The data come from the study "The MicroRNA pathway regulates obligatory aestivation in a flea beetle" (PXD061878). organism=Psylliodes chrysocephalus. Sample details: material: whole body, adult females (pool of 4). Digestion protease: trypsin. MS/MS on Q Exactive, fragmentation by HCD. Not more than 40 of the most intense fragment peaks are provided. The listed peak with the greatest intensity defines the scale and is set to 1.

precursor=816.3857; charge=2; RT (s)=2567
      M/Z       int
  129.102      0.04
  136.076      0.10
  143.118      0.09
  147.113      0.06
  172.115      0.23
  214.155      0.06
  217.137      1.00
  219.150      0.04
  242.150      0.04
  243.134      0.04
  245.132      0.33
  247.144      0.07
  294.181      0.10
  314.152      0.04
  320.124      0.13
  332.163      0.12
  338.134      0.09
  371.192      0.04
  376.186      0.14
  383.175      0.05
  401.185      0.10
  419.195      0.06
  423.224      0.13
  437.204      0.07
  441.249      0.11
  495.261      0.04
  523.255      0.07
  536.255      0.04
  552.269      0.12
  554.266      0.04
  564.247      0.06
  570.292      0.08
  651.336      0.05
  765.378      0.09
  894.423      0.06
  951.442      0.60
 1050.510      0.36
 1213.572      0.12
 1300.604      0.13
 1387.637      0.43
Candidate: MISSYVGENVEFEK
Posterior probability: 99%
Mods: none
Calculated monoisotopic mass: 1630.7549 Da
Precursor error: +1.2 ppm
Intensity explained: 79%
Cleavages seen: 11 of 13
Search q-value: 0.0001
From protein: Succinyl-CoA:3-ketoacid-coenzyme A transferase (PSYICH_LOCUS3813, A0A9P0G913)
Position in protein: 114-127
Organism: Psylliodes chrysocephalus
What each peak is: 147.113 = y1; 423.224 = y3; 552.269 = y4; 651.336 = y5; 765.378 = y6; 894.423 = y7; 951.442 = y8; 1050.510 = y9; 1213.572 = y10; 1300.604 = y11; 1387.637 = y12; 245.132 = b2; 332.163 = b3; 419.195 = b4; 129.102 = y1-H2O; 314.152 = b3-H2O; 401.185 = b4-H2O; 564.247 = b5-H2O; 217.137 = a2; 320.124 = int SSY-H2O; 338.134 = int SSY; 376.186 = int VEF; 437.204 = int SSYV; 136.076 = immonium Y